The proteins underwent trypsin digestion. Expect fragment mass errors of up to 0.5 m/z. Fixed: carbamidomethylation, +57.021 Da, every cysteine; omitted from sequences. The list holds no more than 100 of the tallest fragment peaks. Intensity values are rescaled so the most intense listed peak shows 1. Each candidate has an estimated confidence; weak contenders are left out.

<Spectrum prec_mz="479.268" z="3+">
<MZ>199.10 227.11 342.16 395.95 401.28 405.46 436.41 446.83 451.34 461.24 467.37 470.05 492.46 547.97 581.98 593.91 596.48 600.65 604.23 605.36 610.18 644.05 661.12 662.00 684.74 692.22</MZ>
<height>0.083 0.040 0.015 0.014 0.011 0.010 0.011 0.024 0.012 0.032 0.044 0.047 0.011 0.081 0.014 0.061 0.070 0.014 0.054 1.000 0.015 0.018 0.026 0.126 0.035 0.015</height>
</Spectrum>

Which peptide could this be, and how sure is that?
LLDSDLSSLHISK[Label:13C(6)15N(2)] 0.99

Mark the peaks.
  605.36 y5
  662.00 y12²⁺
  199.10 a2
  547.97 y10²⁺
  596.48 y11-H2O²⁺
  227.11 b2
  446.83 y8²⁺

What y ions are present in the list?
y5, y8, y10 and y12.

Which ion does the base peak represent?
Identity of m/z 605.36: y5 - the last 5 residues (LHISK), charge 1+.